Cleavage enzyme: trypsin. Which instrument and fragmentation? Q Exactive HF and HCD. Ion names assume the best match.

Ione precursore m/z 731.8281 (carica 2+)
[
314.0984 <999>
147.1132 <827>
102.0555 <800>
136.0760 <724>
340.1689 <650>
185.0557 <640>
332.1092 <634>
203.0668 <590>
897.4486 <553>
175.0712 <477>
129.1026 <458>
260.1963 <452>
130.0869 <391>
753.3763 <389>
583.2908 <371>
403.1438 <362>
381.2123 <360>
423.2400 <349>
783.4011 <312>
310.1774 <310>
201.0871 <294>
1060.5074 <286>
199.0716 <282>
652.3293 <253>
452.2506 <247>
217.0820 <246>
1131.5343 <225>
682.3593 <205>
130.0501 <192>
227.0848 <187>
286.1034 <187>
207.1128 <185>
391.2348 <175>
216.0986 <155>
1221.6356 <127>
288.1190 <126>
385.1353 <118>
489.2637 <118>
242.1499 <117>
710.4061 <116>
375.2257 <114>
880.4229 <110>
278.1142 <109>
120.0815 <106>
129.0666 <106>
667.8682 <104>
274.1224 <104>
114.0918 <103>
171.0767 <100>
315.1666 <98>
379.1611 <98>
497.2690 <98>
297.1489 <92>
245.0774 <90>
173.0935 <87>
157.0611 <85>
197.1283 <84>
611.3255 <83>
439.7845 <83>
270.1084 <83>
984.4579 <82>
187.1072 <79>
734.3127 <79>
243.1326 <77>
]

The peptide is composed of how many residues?
Length: 13 residues.

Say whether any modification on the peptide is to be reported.
Negative.

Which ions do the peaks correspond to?
147.1132,y1 +K
310.1774,y2 +Y
381.2123,y3 +A
452.2506,y4 +A
583.2908,y5 +M
682.3593,y6 +V
783.4011,y7 +T
897.4486,y8 +N
1060.5074,y9 +Y
1131.5343,y10 +A
203.0668,b2 +DS
332.1092,b3 +E
403.1438,b4 +A
129.1026,y1-H2O
130.0869,y1-NH3
880.4229,y8-NH3
185.0557,b2-H2O
314.0984,b3-H2O
385.1353,b4-H2O
175.0712,a2
173.0935,internal-EA-CO
199.0716,internal-SE-H2O
201.0871,internal-EA
216.0986,internal-NT
217.0820,internal-SE
270.1084,internal-SEA-H2O
274.1224,internal-MAA
278.1142,internal-YN
288.1190,internal-SEA
315.1666,internal-NTV
379.1611,internal-YNT
102.0555,E immonium
136.0760,Y immonium

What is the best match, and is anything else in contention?
* DSEAYNTVMAAYK (confidence 0.99)

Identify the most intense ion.
m/z 314.0984 is labelled b3-H2O, which refers to the first 3 residues (DSE), charge 1+ after loss of water.